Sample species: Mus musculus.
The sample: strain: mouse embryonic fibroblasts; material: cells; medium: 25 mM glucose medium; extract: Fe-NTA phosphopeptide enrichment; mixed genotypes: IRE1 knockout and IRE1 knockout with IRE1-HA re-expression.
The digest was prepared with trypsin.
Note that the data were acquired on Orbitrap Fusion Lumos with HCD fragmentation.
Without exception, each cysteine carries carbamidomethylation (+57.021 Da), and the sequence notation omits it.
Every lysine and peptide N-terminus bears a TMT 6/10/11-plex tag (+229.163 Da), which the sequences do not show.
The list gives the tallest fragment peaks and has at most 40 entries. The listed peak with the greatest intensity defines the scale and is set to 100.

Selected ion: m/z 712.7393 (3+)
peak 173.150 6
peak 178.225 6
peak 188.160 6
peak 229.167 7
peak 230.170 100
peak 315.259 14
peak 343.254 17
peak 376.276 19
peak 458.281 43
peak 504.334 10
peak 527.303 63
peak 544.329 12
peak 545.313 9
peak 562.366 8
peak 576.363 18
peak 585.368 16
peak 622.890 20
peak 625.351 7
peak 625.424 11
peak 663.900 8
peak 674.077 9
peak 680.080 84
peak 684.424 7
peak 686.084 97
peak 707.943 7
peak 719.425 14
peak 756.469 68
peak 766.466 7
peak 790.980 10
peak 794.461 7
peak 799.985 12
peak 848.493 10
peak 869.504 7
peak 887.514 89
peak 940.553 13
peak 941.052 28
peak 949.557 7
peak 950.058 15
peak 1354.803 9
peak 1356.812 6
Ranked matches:
  IDS[Phospho]PGLKPASQQK: 99%
Mods: phosphorylation on S3
Mass error: +0.0 ppm
Bond coverage: 9 of 12
From protein: Tight junction protein 1 (Tjp1, P39447)
Location: 910-922
Species: Mus musculus
Precursor neutral mass: 2135.196 Da
Identified fragments:
m/z 230.170: whole tag
m/z 887.514: y6
m/z 680.080: prec-H3PO4+++
m/z 756.469: y10++
m/z 527.303: b3-H3PO4
m/z 458.281: b2
m/z 622.890: y7++
m/z 376.276: y1
m/z 576.363: b7-H3PO4++
m/z 343.254: b1
m/z 719.425: y4
m/z 315.259: a1
m/z 625.424: int(PGLK)
m/z 504.334: y2
m/z 848.493: y12-H3PO4++
m/z 790.980: y11-H3PO4++
m/z 794.461: b6-H3PO4
m/z 625.351: b7++
m/z 707.943: y9++
m/z 869.504: y6-H2O